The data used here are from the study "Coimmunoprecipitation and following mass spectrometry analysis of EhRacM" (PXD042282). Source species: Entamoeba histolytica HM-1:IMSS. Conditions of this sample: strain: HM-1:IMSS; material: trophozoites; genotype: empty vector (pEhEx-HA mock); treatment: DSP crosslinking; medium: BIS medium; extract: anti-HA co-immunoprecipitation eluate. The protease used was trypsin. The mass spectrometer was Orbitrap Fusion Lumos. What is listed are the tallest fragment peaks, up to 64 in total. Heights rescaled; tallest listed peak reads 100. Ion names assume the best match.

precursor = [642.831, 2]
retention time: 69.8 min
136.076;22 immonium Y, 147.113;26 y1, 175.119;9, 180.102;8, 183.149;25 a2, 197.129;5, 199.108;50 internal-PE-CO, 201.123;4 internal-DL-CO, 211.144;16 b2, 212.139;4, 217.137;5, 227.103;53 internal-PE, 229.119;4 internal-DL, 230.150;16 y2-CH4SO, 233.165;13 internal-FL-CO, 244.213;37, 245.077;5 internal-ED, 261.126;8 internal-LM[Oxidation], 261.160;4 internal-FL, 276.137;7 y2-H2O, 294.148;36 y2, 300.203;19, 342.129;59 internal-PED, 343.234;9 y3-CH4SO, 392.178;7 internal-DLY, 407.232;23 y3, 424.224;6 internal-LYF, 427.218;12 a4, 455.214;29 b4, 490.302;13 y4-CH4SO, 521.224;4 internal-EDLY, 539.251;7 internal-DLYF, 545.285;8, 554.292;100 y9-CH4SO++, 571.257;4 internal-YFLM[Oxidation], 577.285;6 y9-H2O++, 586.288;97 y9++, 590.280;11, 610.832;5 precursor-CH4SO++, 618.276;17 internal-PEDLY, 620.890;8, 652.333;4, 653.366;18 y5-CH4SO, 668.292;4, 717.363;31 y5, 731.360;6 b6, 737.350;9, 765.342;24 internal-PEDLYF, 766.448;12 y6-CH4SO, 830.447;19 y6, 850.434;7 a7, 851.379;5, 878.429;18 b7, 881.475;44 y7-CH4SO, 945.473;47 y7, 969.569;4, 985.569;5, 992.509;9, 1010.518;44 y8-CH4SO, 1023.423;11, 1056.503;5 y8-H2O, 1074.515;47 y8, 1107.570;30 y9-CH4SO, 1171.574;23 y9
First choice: IPEDLYFLM[Oxidation]K (prob. 99%)
Modified residues: oxidation on M9
Calculated mass: 1283.6472 Da
Cleavages seen: 9 of 9
Order not fixed by the main ion series: none